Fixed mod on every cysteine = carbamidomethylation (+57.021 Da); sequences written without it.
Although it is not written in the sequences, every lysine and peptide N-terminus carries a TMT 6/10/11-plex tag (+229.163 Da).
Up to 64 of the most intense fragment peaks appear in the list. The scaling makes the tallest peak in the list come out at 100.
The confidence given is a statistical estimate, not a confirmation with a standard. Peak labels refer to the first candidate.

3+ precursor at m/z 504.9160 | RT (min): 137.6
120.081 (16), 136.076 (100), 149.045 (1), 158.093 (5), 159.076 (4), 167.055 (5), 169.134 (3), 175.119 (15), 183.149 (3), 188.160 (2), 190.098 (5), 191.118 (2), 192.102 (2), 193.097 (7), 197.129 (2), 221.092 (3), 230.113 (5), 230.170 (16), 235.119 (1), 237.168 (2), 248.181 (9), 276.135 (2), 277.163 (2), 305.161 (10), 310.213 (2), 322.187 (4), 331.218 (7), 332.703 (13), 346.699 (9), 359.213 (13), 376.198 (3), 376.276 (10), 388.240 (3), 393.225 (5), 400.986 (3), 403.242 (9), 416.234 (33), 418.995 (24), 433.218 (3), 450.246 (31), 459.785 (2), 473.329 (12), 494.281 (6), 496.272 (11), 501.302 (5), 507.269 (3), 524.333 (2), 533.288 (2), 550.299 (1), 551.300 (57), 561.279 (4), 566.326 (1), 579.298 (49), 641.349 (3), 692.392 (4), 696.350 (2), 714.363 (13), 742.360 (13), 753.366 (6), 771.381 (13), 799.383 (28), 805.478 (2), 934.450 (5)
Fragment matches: [(175.119, "y1"), (322.187, "y2"), (393.225, "y3"), (450.246, "y4"), (714.363, "y6"), (771.381, "y7"), (934.450, "y8"), (359.213, "b1"), (416.234, "b2"), (579.298, "b3"), (742.360, "b4"), (799.383, "b5"), (158.093, "y1-NH3"), (305.161, "y2-NH3"), (376.198, "y3-NH3"), (433.218, "y4-NH3"), (533.288, "y5-H2O"), (696.350, "y6-H2O"), (753.366, "y7-H2O"), (331.218, "a1"), (388.240, "a2"), (159.076, "internal TG"), (193.097, "internal GY-CO"), (221.092, "internal GY"), (230.113, "internal TGA"), (276.135, "internal GAF"), (120.081, "Imm-F"), (136.076, "Imm-Y"), (230.170, "whole tag")]
Call: EGYYGYTGAFR
Certainty: firm, 99%
Modified residues: only the fixed ones
Protein: Serotransferrin (TF, P02787)
Measured neutral mass: 1511.726 Da
Order not fixed by the main ion series: Y6-T7

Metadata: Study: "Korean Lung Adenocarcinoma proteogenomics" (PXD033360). This sample is of Homo sapiens origin. Recorded for this sample: material: lung tissue; clinical group: never-smoker lung adenocarcinoma without EGFR or ALK alteration; extract: tryptic peptides, high-pH reversed-phase fraction, global proteome; fraction: 17. The digest was prepared with trypsin. The peptide ions were fragmented by HCD; the mass spectrometer was Q Exactive.